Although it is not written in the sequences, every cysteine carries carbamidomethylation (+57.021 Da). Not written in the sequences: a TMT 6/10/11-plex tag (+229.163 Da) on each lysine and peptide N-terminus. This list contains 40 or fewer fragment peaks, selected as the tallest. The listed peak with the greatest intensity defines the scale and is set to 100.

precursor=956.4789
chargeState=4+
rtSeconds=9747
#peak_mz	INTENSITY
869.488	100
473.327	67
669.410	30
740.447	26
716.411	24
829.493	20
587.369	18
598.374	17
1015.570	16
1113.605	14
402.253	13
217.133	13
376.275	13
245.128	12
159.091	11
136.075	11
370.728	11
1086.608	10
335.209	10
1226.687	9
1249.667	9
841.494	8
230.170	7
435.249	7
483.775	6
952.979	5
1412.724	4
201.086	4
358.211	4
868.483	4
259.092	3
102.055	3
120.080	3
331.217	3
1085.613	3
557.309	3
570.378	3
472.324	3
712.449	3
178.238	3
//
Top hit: TAPVAAEPFLSGTSSNYVEEMYYAWLENPK (confident, 99%)
Precursor mass error: -1.0 ppm
Taxon: Felis catus
Precursor neutral mass: 3821.886 Da
Peptide ends: one end was not made by the enzyme
Order not shown by the fragments: P3-V4, P8-F9, S11-M21
Peak identities: {"102.055": "immonium E", "120.080": "immonium F", "136.075": "immonium Y", "159.091": "immonium W", "201.086": "int. AE", "217.133": "int. PF-CO", "230.170": "cleaved tag", "245.128": "int. PF", "259.092": "int. EE", "331.217": "b1", "358.211": "int. PFL", "376.275": "y1", "402.253": "b2", "473.327": "y2", "570.378": "a4", "587.369": "y3", "598.374": "b4", "669.410": "b5", "712.449": "a6", "716.411": "y4", "740.447": "b6", "829.493": "y5", "841.494": "a7", "869.488": "b7", "1015.570": "y6", "1085.613": "a9", "1086.608": "y7", "1113.605": "b9", "1226.687": "b10", "1249.667": "y8", "1412.724": "y9"}

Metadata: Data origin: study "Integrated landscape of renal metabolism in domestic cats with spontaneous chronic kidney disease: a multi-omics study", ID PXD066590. The sample was prepared from Felis catus. Recorded for this sample: material: kidney cortex. Digestion was done with trypsin. Instrument of acquisition: Orbitrap Fusion Lumos.